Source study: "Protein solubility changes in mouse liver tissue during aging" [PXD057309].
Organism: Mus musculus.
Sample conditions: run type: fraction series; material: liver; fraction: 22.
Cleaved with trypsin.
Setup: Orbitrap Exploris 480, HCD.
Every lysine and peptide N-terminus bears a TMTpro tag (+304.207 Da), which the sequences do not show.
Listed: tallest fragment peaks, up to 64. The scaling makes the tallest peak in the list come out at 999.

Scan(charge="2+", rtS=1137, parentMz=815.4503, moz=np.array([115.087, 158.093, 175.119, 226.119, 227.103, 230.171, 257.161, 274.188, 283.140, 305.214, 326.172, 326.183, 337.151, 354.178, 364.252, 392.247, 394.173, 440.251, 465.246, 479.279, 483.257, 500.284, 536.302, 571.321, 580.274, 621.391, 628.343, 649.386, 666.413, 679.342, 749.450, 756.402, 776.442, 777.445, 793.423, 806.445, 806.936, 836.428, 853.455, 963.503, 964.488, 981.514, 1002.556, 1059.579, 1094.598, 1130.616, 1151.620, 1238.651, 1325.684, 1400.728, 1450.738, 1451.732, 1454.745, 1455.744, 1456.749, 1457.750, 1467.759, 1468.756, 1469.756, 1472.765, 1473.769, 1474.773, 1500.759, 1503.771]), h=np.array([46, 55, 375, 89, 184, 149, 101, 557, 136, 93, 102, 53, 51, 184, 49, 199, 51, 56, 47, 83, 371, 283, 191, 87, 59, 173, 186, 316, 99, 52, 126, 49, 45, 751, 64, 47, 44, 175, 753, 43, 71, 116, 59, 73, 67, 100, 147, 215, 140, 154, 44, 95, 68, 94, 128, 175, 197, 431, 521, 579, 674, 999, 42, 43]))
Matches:
* SSGLQPQGAPEVR (confidence 99%)
Modifications: only the fixed ones; Elemental formula: C63[13C]7H117N19[15N]2O23; Backbone bonds with an ion: 11 of 12; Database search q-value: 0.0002; Protein: Kinesin family member 13B (Kif13b, A0A286YCV9); Protein's organism: Mus musculus
Fragment annotation:
* 158.093 = y1-NH3
* 175.119 = y1
* 226.119 = internal QP
* 227.103 = internal PE
* 257.161 = y2-NH3
* 274.188 = y2
* 283.140 = internal PQG
* 305.214 = tag ion
* 326.172 = internal PEV
* 354.178 = internal QPQ
* 364.252 = a1
* 392.247 = b1
* 479.279 = b2
* 483.257 = y4-NH3
* 500.284 = y4
* 536.302 = b3
* 571.321 = y5
* 580.274 = internal PQGAPE
* 621.391 = a4
* 628.343 = y6
* 649.386 = b4
* 749.450 = a5
* 756.402 = y7
* 777.445 = b5
* 806.445 = parent-H2O^2
* 806.936 = parent-NH3^2
* 836.428 = y8-NH3
* 853.455 = y8
* 963.503 = y9-H2O
* 964.488 = y9-NH3
* 981.514 = y9
* 1002.556 = b7
* 1059.579 = b8
* 1094.598 = y10
* 1130.616 = b9
* 1151.620 = y11
* 1238.651 = y12